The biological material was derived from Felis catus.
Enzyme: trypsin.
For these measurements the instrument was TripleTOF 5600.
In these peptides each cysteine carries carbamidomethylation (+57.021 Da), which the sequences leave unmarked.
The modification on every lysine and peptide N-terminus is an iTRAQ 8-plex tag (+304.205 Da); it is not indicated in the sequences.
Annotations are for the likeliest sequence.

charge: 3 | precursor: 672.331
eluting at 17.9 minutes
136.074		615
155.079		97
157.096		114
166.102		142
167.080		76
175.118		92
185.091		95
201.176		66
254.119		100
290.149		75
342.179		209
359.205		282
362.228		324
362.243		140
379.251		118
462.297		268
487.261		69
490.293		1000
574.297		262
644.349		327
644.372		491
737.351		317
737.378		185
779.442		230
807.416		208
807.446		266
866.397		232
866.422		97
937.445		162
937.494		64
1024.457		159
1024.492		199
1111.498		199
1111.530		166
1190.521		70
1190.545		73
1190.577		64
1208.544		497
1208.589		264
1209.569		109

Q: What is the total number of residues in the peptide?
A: Number of residues: 16.

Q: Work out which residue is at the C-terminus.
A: Arginine (R)

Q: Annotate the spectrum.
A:
136.074,imm. Y
155.079,int PG
157.096,int PS-CO
167.080,int PS-H2O
175.118,y1+
185.091,int PS
342.179,y3-NH3+
359.205,y3+
362.228,b1+
462.297,a2+
487.261,y4+
490.293,b2+
574.297,y5+
644.372,b4+
737.351,y6+
807.416,b5+
866.397,y7+
937.445,y8+
1024.457,y9+
1111.498,y10+
1190.545,y11-H2O+
1208.544,y11+

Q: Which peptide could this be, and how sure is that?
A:
* GQPGYPSSAEYSQPSR | very high, 99%

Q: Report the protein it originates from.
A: Zinc finger piccolo-type domain-containing protein (BSN, A0ABI7ZKT6), residues 3695 to 3710.

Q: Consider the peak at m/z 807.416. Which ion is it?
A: The ion b5+ accounts for m/z 807.416: the first 5 residues (GQPGY), charge 1+.

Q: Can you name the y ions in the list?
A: y1, y3, y4, y5, y6, y7, y8, y9, y10 and y11.

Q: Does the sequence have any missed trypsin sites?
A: No site was missed.